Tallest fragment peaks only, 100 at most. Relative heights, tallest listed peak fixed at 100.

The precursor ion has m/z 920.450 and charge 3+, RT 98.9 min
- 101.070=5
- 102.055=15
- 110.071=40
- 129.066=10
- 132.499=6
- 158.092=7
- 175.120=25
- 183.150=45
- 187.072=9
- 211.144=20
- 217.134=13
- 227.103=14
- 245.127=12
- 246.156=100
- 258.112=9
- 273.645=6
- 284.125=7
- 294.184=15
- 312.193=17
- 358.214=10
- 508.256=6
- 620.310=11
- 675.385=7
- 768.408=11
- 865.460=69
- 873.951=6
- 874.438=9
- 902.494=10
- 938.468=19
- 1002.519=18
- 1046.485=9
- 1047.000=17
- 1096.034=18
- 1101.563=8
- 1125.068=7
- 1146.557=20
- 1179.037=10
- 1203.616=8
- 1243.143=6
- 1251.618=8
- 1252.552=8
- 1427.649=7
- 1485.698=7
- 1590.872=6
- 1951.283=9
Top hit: AGEPLTVTDEGREW(ox)TVHPFLFDAR - 0.65
Measured neutral mass: 2758.328 Da
Marked peaks: 101.070 is a2, 102.055 is Imm-E, 110.071 is Imm-H, 129.066 is b2, 158.092 is y1-NH3, 175.120 is y1, 183.150 is internal-PL-CO, 187.072 is internal-GE, 211.144 is internal-PL, 217.134 is internal-PF-CO, 227.103 is internal-EP, 245.127 is internal-PF, 246.156 is y2, 258.112 is b3, 284.125 is internal-GEP, 294.184 is internal-PLT-H2O, 312.193 is internal-PLT, 358.214 is internal-PFL, 508.256 is y4, 620.310 is internal-PFLFD, 768.408 is y6, 865.460 is y7, 873.951 is y14 2+, 938.468 is y15 2+, 1002.519 is y8, 1046.485 is y17 2+, 1096.034 is y18 2+, 1146.557 is y19 2+, 1251.618 is y21 2+

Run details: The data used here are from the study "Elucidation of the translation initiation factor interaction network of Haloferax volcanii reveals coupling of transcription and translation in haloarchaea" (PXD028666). Organism: Haloferax volcanii. Conditions of this sample: material: cytoplasmic extract, nickel affinity eluate; extract: His6-tag co-affinity isolation, tryptic digest. Enzymatic digestion was performed using trypsin. MS2 spectra: HCD, acquired on LTQ Orbitrap Velos.